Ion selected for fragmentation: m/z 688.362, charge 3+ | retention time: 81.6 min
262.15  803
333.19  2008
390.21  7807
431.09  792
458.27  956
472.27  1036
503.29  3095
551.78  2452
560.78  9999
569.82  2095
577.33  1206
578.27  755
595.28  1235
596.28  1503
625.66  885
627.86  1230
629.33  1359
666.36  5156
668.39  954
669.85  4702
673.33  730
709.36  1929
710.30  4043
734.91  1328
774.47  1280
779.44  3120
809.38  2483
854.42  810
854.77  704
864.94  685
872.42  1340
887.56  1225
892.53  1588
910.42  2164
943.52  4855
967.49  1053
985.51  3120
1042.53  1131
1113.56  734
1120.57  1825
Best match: VSKPGVDFLPLTVDYQER (prob. 0.90)
Modifications: none
Formula: C94H147N23O29
Calculated mass: 2062.0735 Da
Share of listed intensity explained: 44%
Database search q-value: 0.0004
Precursor neutral mass: 2062.064 Da
Peaks accounted for:
y(9) 2+	560.78
b(9)	943.52
y(5)	710.30
y(6)	809.38
y(9)-H2O 2+	551.78
y(7)	910.42
b(7)-H2O 2+	333.19
y(9)	1120.57
PGVDFL internal	629.33
b(14) 2+	734.91
y(4)	595.28
b(12) 2+	627.86
b(11) 2+	577.33
b(9) 2+	472.27
b(13)-H2O 2+	668.39

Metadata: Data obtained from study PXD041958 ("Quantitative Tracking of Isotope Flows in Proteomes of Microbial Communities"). Conditions of this sample: organism: acid mine drainage microbial community; material: biofilm; time: time point 0; setting: laboratory bioreactor, 40 °C, aerobic. Peptides were generated by digestion with trypsin. Fragment spectra were generated by CID and measured on LTQ Orbitrap Velos.